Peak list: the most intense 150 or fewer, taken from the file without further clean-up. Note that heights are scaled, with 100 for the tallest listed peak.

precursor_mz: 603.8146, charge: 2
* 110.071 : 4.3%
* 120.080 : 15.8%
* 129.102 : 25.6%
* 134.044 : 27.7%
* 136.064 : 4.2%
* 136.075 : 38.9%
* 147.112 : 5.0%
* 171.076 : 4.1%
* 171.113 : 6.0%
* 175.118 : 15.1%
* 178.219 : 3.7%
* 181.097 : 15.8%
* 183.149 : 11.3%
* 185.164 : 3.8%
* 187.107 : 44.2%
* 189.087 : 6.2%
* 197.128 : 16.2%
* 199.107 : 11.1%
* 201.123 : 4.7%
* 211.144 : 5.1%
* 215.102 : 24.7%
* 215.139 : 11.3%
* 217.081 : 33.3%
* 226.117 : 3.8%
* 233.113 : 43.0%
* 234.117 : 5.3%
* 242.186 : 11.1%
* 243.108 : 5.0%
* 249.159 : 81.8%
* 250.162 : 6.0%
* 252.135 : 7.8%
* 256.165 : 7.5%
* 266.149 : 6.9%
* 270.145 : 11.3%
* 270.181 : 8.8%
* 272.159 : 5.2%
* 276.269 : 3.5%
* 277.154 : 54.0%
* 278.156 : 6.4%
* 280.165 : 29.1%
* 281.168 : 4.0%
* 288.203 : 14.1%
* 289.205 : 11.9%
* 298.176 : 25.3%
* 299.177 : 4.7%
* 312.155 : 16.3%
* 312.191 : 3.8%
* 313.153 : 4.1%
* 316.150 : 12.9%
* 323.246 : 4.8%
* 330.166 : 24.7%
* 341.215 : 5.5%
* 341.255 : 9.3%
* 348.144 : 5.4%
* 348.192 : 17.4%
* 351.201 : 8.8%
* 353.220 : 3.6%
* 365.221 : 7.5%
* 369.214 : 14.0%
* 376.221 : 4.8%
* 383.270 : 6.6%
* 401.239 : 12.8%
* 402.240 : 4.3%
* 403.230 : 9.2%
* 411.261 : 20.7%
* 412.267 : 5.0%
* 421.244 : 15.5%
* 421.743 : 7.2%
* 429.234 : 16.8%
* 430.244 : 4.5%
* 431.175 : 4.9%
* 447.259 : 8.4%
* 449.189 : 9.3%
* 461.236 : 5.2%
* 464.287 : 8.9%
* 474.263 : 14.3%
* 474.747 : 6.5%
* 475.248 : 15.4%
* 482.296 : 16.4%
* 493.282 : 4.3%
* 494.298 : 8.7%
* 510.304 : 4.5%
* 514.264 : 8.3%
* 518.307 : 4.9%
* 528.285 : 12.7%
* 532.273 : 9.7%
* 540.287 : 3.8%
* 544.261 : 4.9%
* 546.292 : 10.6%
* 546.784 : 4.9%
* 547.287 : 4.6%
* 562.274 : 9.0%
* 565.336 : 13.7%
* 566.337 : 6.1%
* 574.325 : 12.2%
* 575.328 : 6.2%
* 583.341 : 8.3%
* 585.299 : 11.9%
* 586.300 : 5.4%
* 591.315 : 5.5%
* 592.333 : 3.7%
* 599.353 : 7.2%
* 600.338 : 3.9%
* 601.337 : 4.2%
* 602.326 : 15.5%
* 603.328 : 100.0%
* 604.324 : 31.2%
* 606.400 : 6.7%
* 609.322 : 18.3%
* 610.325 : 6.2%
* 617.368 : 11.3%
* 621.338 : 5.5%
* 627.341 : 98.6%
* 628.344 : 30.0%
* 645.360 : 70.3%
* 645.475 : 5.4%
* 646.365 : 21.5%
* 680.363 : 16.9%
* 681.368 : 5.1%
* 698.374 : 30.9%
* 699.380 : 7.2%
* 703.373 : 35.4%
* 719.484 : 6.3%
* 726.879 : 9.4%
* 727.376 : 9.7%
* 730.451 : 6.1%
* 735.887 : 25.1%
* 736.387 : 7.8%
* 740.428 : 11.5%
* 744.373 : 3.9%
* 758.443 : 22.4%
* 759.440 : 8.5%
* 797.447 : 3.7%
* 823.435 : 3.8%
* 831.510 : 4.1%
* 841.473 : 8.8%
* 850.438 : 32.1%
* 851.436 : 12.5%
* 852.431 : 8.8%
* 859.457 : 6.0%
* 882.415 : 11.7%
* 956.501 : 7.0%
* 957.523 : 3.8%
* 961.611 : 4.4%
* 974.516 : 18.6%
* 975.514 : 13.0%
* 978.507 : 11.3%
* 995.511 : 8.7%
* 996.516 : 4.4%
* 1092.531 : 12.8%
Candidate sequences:
- YIAPTVLTDVD (prob. 0.99)
Modified residues: none; Precursor error: -2.8 ppm; Explained intensity: 44%; Bond coverage: 8 of 10; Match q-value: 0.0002; From protein: Aldehyde dehydrogenase family 3 member A2 (ALDH3A2, P51648); Protein positions: 312-322; Organism: Homo sapiens; Precursor neutral mass: 1205.615 Da; Termini: one end was not made by the enzyme; Order not fixed by the main ion series: Y1-I2, P4-T5
Annotation:
y1	134.044
y2	233.113
y3	348.144
y4	449.189
y5	562.274
b2	277.154
b3	348.192
b5	546.292
b6	645.360
b7	758.443
b9	974.516
y2-H2O	215.102
y4-H2O	431.175
y5-H2O	544.261
y7-H2O	744.373
b5-H2O	528.285
b6-H2O	627.341
b7-H2O	740.428
b8-H2O	841.473
b9-H2O	956.501
a2	249.159
a6	617.368
a7	730.451
internal APT-H2O	252.135
internal APT	270.145
internal PTV-H2O	280.165
internal PTV	298.176
internal LTD-H2O	312.155
internal TDV	316.150
internal LTD	330.166
internal APTV	369.214
internal PTVL	411.261
internal VLTD	429.234
imm(Y)	136.075
y2 isotope	234.117
a2 isotope	250.162
b2 isotope	278.156
internal PTV-H2O isotope	281.168
internal PTV isotope	299.177
internal PTVL isotope	412.267
b6-H2O isotope	628.344
b6 isotope	646.365
b7 isotope	759.440
b9 isotope	975.514

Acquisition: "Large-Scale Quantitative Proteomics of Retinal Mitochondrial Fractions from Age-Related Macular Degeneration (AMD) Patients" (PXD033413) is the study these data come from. Sample source (organism): Homo sapiens. Conditions of this sample: material: retinal pigment epithelium, organelle-enriched fraction; clinical group: early AMD (Minnesota Grading System stage 2). Digested with trypsin. Mass spectrometer: Orbitrap Fusion Lumos.